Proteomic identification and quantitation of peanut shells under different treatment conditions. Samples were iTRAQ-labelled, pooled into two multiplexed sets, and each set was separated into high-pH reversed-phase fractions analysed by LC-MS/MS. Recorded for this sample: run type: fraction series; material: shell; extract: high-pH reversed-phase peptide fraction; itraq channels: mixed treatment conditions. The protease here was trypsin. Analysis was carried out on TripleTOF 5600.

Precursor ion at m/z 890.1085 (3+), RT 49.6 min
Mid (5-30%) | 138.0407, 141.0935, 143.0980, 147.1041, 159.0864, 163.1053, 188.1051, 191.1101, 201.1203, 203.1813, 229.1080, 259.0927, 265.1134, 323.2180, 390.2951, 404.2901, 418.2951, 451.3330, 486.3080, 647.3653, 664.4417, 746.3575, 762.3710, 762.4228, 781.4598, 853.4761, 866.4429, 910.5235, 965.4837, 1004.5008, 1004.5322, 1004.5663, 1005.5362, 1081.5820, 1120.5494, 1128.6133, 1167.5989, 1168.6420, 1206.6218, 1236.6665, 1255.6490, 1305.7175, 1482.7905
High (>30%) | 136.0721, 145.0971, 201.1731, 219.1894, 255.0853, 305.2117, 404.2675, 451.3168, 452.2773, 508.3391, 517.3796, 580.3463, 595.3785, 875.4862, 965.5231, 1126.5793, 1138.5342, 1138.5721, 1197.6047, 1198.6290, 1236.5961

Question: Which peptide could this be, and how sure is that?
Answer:
* [iTRAQ8plex]-INDDLEYSVEIYEWSGK[iTRAQ8plex]: very strong, 99%

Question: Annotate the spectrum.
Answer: b1 418.30, y1 451.32, y2 508.34, y3 595.38, b3 647.37, y4 781.46, b5 875.49, b6 1004.53, b6 isotope 1005.54, b7 1167.60, y7-H2O 1168.64, b8-H2O 1236.60

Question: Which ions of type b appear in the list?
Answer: b1, b3, b5, b6 and b7.

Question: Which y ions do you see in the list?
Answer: y1, y2, y3 and y4.

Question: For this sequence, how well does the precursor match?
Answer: The mass error is -18.4 ppm, as the calculated m/z is 890.1249.

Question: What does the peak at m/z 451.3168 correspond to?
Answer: The signal at m/z 451.3168 is annotated y1: the last residue (K), charge 1+.